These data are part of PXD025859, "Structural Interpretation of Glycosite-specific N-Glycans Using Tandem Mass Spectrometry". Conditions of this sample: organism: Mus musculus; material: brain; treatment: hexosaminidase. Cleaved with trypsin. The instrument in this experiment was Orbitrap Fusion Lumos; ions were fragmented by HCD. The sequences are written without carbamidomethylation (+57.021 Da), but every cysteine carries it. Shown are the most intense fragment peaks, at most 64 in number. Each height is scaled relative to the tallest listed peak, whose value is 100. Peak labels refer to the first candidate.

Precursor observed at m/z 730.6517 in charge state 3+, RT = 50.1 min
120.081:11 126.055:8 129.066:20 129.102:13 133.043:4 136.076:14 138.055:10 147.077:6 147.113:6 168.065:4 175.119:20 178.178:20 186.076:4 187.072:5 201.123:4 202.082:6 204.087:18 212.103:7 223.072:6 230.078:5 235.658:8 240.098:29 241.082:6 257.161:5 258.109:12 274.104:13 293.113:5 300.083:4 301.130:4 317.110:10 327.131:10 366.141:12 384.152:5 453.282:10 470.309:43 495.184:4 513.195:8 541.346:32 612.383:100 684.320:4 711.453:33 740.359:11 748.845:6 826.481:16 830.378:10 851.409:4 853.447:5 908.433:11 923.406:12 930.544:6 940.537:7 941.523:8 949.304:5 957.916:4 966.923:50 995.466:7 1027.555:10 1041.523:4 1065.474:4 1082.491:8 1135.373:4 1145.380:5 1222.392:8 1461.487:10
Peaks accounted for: 175.119 is y1 +R, 470.309 is y4 +PVV, 235.658 is y4^2, 541.346 is y5 +A, 612.383 is y6 +A, 711.453 is y7 +V, 826.481 is y8 +D, 1027.555 is y10 +SN, 748.845 is y14^2, 830.378 is y15^2 +Y, 923.406 is y17^2 +GE, 966.923 is y18^2 +S, 258.109 is b2 +EQ, 257.161 is y2-NH3, 453.282 is y4-NH3, 957.916 is y18-H2O^2, 240.098 is b2-H2O, 241.082 is b2-NH3, 327.131 is b3-H2O, 384.152 is b4-H2O, 513.195 is b5-H2O, 1145.380 is b10-H2O, 1461.487 is b13-H2O, 187.072 is internal GE, 202.082 is internal SN, 230.078 is internal ND, 274.104 is internal SGE, 293.113 is internal EY, 317.110 is internal SND, 133.043 is immonium C(cam), 136.076 is immonium Y
Best hit: EQSGEYECSASNDVAAPVVR plus a sodium ion in place of a proton (+21.982 Da), site not determined
Confidence: fairly high, 90%
Other possibilities: none
From protein: Neurotrimin (Ntm, Q99PJ0); Taxon: Mus musculus